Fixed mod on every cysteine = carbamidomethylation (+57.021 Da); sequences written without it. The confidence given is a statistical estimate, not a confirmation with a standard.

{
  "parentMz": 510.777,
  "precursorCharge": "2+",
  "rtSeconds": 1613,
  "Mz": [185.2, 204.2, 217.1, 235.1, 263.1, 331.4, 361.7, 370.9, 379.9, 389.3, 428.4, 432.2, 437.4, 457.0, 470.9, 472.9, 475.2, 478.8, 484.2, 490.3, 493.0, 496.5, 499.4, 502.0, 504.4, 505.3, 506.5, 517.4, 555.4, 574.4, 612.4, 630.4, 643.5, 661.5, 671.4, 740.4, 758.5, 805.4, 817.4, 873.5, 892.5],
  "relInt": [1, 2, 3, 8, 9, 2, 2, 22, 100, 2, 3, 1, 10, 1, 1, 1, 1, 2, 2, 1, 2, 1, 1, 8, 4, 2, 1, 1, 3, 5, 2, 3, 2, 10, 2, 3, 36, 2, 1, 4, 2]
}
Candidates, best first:
* FDPSGKGKGK - 99%
PTMs: none | Chemical formula: C45H73N13O14 | Theoretical neutral mass: 1019.5400 Da | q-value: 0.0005 | Residues whose order the peaks leave open: G7-K8, G9-K10
Marked peaks: 379.9: y8++, 758.5: y8, 370.9: y8-H2O++, 661.5: y7, 437.4: y9++, 263.1: b2, 235.1: a2, 502.0: precursor-H2O++, 574.4: y6, 504.4: b5, 873.5: y9, 740.4: y8-H2O, 428.4: y9-H2O++, 389.3: y4, 671.4: b7-H2O, 331.4: y7++, 505.3: b5 isotope, 204.2: y2, 817.4: b8

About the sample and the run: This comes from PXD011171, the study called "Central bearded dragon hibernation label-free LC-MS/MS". Source species: Pogona vitticeps. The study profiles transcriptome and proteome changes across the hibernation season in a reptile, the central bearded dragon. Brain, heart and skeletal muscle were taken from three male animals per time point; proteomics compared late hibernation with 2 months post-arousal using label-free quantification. Digested with trypsin. Tandem mass spectra were obtained on Orbitrap Fusion Lumos. Fragments were measured at unit resolution, so match them within 0.5 m/z.